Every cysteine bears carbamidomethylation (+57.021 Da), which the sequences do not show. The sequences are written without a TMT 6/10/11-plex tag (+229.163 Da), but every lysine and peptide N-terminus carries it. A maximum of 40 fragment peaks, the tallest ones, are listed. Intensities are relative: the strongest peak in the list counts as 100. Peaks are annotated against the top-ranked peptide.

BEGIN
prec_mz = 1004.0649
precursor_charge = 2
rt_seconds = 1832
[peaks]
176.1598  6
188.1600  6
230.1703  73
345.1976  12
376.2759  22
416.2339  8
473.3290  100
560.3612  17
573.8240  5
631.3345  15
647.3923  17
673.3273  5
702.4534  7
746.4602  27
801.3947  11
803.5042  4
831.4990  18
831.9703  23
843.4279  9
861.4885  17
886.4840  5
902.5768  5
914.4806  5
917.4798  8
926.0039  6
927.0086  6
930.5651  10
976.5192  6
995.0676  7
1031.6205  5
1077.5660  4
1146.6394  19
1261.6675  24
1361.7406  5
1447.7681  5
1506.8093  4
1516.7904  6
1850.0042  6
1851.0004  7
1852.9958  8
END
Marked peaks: 376.2759 y(1) | 473.3290 y(2) | 560.3612 y(3) | 647.3923 y(4) | 746.4602 y(5) | 861.4885 y(6) | 976.5192 y(7) | 1077.5660 y(8) | 831.9703 y(11)++ | 345.1976 b(1) | 702.4534 b(2) | 831.4990 b(3) | 930.5651 b(4) | 1031.6205 b(5) | 1146.6394 b(6) | 573.8240 b(6)++ | 1261.6675 b(7) | 631.3345 b(7)++ | 1447.7681 b(9) | 1516.7904 b(10)-H2O | 803.5042 a(3) | 902.5768 a(4) | 995.0676 p-H2O++ | 230.1703 tag ion
Peptide: DKEVTDDVSSPK - 99%
Formula: C78[13C]12H150N17[15N]3O30 | Calculated mass: 2006.1140 Da | Share of listed intensity explained: 81% | Source protein: Triadin (Trdn, E9Q9K5) | Protein positions: 633-644 | Organism: Mus musculus | Neutral mass: 2006.115 Da

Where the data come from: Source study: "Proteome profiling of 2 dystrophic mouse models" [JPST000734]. Sampled organism(s): Mus musculus. Recorded for this sample: strain: C57BL/6 background; material: tibialis anterior muscle; health: mixed: healthy and Duchenne muscular dystrophy models; time: 16 weeks of age; multiplexed genotypes: wild type, mdx, mdx52 (3 mice each); fraction: IEF fraction 28. Proteins were cut into peptides with trypsin. Mass spectrometer Q Exactive, fragmentation HCD.